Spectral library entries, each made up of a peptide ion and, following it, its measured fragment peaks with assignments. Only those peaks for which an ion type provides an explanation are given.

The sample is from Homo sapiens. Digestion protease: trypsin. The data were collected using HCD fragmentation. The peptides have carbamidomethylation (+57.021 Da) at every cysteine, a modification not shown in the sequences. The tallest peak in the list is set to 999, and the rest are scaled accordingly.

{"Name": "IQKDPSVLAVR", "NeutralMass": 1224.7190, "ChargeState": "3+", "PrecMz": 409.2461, "data": [[101.0713, 30, "Q immonium"], [158.0926, 37, "y(1)-NH3+"], [175.1190, 343, "y(1)+"], [185.1644, 32, "VL-CO internal"], [213.1602, 25, "VL internal"], [225.1238, 31, "b(2)-NH3+"], [229.6580, 74, "y(4)++"], [242.1494, 110, "b(2)+"], [243.1375, 28, "b(4)++"], [244.1287, 36, "KD internal"], [257.1616, 67, "y(2)-NH3+"], [274.1879, 143, "y(2)+"], [326.1777, 37, "b(6)-H2O++"], [335.1813, 34, "b(6)++"], [345.2243, 666, "y(3)+"], [371.2305, 96, "y(7)++"], [372.1887, 41, "QKD internal"], [428.2136, 39, "KDPS internal"], [458.3090, 999, "y(4)+"], [485.2711, 129, "b(4)+"], [492.7993, 41, "y(9)++"], [547.8173, 191, "y(10)-H2O++"], [548.3152, 228, "y(10)-NH3++"], [556.8227, 35, "y(10)++"], [557.3785, 263, "y(5)+"], [644.4105, 104, "y(6)+"], [651.3456, 116, "b(6)-H2O+"], [669.3554, 111, "b(6)+"], [741.4620, 367, "y(7)+"], [768.4252, 97, "b(7)+"], [856.4828, 134, "y(8)+"]]}
Estimated confidence: firm